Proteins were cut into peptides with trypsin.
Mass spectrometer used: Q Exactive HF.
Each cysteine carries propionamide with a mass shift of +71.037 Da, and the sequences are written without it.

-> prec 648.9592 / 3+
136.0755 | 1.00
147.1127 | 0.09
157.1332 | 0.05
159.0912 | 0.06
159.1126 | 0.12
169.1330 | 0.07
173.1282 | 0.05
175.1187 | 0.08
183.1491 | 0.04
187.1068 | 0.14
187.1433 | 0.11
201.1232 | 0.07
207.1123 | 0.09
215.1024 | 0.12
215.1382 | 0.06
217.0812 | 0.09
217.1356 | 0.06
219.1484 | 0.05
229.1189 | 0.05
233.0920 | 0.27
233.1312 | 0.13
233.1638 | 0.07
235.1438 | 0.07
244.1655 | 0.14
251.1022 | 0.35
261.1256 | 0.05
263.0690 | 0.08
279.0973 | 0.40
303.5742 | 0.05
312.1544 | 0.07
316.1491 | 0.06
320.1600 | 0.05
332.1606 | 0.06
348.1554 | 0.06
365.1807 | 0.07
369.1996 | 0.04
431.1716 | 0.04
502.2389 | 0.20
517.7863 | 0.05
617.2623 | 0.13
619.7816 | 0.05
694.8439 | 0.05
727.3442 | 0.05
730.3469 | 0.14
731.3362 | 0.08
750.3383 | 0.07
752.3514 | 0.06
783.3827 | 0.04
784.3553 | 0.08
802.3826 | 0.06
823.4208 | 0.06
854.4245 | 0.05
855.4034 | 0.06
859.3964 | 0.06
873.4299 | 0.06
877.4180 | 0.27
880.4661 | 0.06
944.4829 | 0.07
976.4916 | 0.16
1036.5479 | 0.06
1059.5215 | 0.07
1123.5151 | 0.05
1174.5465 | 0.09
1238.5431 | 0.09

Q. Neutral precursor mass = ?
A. Computed: 1943.856 Da. Method: (m/z − 1.00728) × 3.

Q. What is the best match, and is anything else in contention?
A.
1) YDVDTLDM(+15.99)VFLDHW(+31.99)K: 90%

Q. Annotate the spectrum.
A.
136.0755  imm(Y)
147.1127  y(1)
159.0912  imm(W)
187.1068  int(DV-CO)
187.1433  int(TL-CO)
201.1232  int(LD-CO)
215.1024  int(DV)
215.1382  int(TL)
217.0812  int(DT)
229.1189  int(LD)
251.1022  a(2)
263.0690  int(DM(+15.99))
279.0973  b(2)
316.1491  int(VDT)
348.1554  y(2)-NH3
365.1807  y(2)
502.2389  y(3)
617.2623  y(4)
619.7816  y(9)++
730.3469  y(5)
752.3514  y(12)-CH4SO++
784.3553  y(12)++
859.3964  y(6)-H2O
877.4180  y(6)
976.4916  y(7)
1059.5215  y(8)-CH4SO
1123.5151  y(8)
1174.5465  y(9)-CH4SO
1238.5431  y(9)